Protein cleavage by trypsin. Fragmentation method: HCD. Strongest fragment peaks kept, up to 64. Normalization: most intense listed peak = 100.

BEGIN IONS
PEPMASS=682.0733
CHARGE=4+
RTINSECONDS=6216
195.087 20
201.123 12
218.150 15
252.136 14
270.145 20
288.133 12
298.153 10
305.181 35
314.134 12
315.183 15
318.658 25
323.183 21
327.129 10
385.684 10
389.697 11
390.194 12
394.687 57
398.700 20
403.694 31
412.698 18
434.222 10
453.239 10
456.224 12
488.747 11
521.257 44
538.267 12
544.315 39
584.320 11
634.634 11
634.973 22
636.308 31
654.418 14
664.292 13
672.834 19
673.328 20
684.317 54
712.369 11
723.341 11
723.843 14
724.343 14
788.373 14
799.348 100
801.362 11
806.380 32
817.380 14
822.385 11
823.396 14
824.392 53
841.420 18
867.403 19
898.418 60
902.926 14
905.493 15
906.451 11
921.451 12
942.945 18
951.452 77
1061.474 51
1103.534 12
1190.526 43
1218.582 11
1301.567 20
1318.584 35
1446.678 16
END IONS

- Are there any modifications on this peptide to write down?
  No modifications to list.

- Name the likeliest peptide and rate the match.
  1) HGKPTDSTPATWKQEYVDYSESAK 0.99

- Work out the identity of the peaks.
  799.348 → y7
951.452 → y16++
898.418 → y8
684.317 → y6
824.392 → b8
1061.474 → y9
521.257 → y5
1190.526 → y10
1318.584 → y11
305.181 → y3
806.380 → b8-H2O
636.308 → b6
403.694 → b8-H2O++
318.658 → b6++
634.973 → y16+++ isotope
323.183 → b3
270.145 → internal TPA
195.087 → b2
1301.567 → y11-NH3
867.403 → y14++
412.698 → b8++
942.945 → y16-NH3++
1446.678 → y12
218.150 → y2
315.183 → internal WK
724.343 → y12++ isotope
723.843 → y12++
252.136 → b5-H2O++
902.926 → y15++
538.267 → b11-H2O++
201.123 → y2-NH3
314.134 → internal PTD
288.133 → internal TW
921.451 → b9
456.224 → internal PATW
584.320 → internal PATWK
634.634 → y16+++
723.341 → b7
434.222 → y4

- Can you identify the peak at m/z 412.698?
  The signal at m/z 412.698 corresponds to b8++, namely the first 8 residues (HGKPTDST), charge 2+.